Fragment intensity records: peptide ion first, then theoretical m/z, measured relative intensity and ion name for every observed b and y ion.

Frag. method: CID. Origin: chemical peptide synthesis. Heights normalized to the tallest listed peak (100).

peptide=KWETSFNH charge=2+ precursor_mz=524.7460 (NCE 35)
(156.077,9) (y1)
(252.614,3) (y4(2+))
(270.120,12) (y2)
(315.182,7) (b2)
(316.656,3) (b5(2+))
(417.188,4) (y3)
(444.224,9) (b3)
(460.698,6) (y7(2+))
(504.220,12) (y4)
(545.272,1) (b4)
(605.268,25) (y5)
(632.304,3) (b5)
(734.310,42) (y6)
(779.372,6) (b6)
(893.415,26) (b7)
(920.390,100) (y7)

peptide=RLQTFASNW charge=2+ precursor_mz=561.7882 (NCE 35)
(205.097,39) (y1)
(319.140,32) (y2)
(359.206,6) (b6(2+))
(398.251,29) (b3)
(406.172,45) (y3)
(459.743,13) (b8(2+))
(477.209,42) (y4)
(499.299,16) (b4)
(624.278,13) (y5)
(646.367,61) (b5)
(717.404,100) (b6)
(725.325,16) (y6)
(804.436,52) (b7)
(918.479,97) (b8)

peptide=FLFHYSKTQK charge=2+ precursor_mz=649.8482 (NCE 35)
(261.160,16) (b2)
(275.171,4) (y2)
(376.219,16) (y3)
(377.708,3) (y6(2+))
(398.195,2) (b6(2+))
(408.228,3) (b3)
(446.238,28) (y7(2+))
(504.314,8) (y4)
(512.766,3) (b8(2+))
(519.772,100) (y8(2+))
(545.287,26) (b4)
(576.795,27) (b9(2+))
(591.346,41) (y5)
(708.350,30) (b5)
(754.409,84) (y6)
(795.382,11) (b6)
(891.468,55) (y7)
(923.477,21) (b7)
(1024.525,5) (b8)
(1038.537,29) (y8)
(1152.584,15) (b9)

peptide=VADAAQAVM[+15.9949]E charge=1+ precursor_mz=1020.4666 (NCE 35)
(295.096,1) (y2)
(428.214,6) (b5)
(465.201,3) (y4)
(556.273,24) (b6)
(593.260,21) (y5)
(627.310,43) (b7)
(664.297,11) (y6)
(726.378,100) (b8)
(735.334,7) (y7)
(850.361,13) (y8)
(873.413,54) (b9)

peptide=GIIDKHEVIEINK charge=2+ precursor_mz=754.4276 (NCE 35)
(261.156,10) (y2)
(284.197,4) (b3)
(358.221,2) (y6(2+))
(374.240,14) (y3)
(397.214,2) (b7(2+))
(399.224,9) (b4)
(491.272,16) (y8(2+))
(503.282,22) (y4)
(527.319,8) (b5)
(555.319,23) (y9(2+))
(567.811,9) (b10(2+))
(612.833,8) (y10(2+))
(616.366,26) (y5)
(624.353,16) (b11(2+))
(664.378,5) (b6)
(669.375,32) (y11(2+))
(681.375,30) (b12(2+))
(715.435,21) (y6)
(725.917,9) (y12(2+))
(793.420,14) (b7)
(844.477,31) (y7)
(892.489,28) (b8)
(981.536,100) (y8)
(1005.573,40) (b9)
(1109.631,12) (y9)
(1134.615,24) (b10)
(1224.658,8) (y10)
(1247.699,33) (b11)
(1337.742,2) (y11)
(1361.742,6) (b12)

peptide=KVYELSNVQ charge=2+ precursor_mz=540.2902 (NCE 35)
(228.171,2) (b2)
(246.145,12) (y2)
(317.184,1) (b5(2+))
(360.188,9) (y3)
(391.234,12) (b3)
(417.721,2) (b7(2+))
(447.220,67) (y4)
(467.256,16) (b8(2+))
(520.277,18) (b4)
(560.304,38) (y5)
(633.361,85) (b5)
(689.346,11) (y6)
(720.393,17) (b6)
(834.436,19) (b7)
(852.410,6) (y7)
(933.504,100) (b8)

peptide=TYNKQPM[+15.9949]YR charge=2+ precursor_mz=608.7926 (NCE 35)
(265.118,7) (b2)
(379.161,7) (b3)
(419.716,7) (y6(2+))
(476.737,47) (y7(2+))
(507.256,13) (b4)
(558.269,7) (y8(2+))
(582.270,100) (y4)
(635.315,40) (b5)
(710.329,40) (y5)
(838.424,13) (y6)
(952.467,13) (y7)

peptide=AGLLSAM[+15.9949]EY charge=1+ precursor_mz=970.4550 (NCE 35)
(311.124,3) (y2)
(355.234,1) (b4)
(442.266,4) (b5)
(458.159,29) (y3)
(513.303,12) (b6)
(529.196,35) (y4)
(616.228,40) (y5)
(660.339,37) (b7)
(729.312,28) (y6)
(789.381,100) (b8)
(842.396,12) (y7)
(899.418,2) (y8)

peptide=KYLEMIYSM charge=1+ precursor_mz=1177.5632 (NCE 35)
(405.250,5) (b3)
(513.238,4) (y4)
(534.292,6) (b4)
(644.278,2) (y5)
(665.333,20) (b5)
(773.321,2) (y6)
(778.417,70) (b6)
(886.405,3) (y7)
(941.480,100) (b7)
(1028.512,66) (b8)
(1049.468,21) (y8)

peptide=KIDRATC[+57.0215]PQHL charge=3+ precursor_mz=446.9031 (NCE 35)
(247.640,1) (y4(2+))
(269.161,8) (y2)
(343.203,1) (b6(2+))
(423.219,3) (b7(2+))
(471.745,3) (b8(2+))
(491.748,5) (y8(2+))
(494.272,8) (y4)
(513.314,2) (b4)
(535.774,13) (b9(2+))
(549.261,30) (y9(2+))
(604.304,28) (b10(2+))
(605.803,100) (y10(2+))
(654.303,1) (y5)
(942.483,1) (b8)

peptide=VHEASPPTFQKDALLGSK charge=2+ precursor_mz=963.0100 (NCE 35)
(291.166,2) (y3)
(366.177,16) (b3)
(404.250,4) (y4)
(437.214,5) (b4)
(517.334,2) (y5)
(524.246,21) (b5)
(588.372,11) (y6)
(604.338,1) (y11(2+))
(621.299,2) (b6)
(652.864,1) (y12(2+))
(669.328,1) (b12(2+))
(701.390,17) (y13(2+))
(703.398,6) (y7)
(704.846,2) (b13(2+))
(744.906,5) (y14(2+))
(761.388,1) (b14(2+))
(780.425,4) (y15(2+))
(817.930,5) (b15(2+))
(819.400,2) (b8)
(831.493,6) (y8)
(844.946,33) (y16(2+))
(846.441,6) (b16(2+))
(889.957,11) (b17(2+))
(913.476,15) (y17(2+))
(1094.526,4) (b10)
(1106.620,3) (y10)
(1207.668,3) (y11)
(1222.621,3) (b11)
(1304.721,11) (y12)
(1337.648,11) (b12)
(1401.774,100) (y13)
(1408.686,3) (b13)
(1488.806,21) (y14)
(1521.770,7) (b14)
(1559.843,12) (y15)
(1634.854,8) (b15)
(1688.885,6) (y16)

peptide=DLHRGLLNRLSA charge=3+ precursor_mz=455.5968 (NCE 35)
(183.592,3) (b3(2+))
(229.118,3) (b2)
(261.643,1) (b4(2+))
(290.171,3) (y3)
(337.203,4) (y6(2+))
(346.696,19) (b6(2+))
(366.177,8) (b3)
(393.745,1) (y7(2+))
(403.238,7) (b7(2+))
(422.256,15) (y8(2+))
(446.272,5) (y4)
(500.307,45) (y9(2+))
(538.310,4) (b9(2+))
(560.315,18) (y5)
(568.836,100) (y10(2+))
(579.300,1) (b5)
(594.852,4) (b10(2+))
(625.378,1) (y11(2+))
(638.368,7) (b11(2+))
(673.399,11) (y6)
(692.384,4) (b6)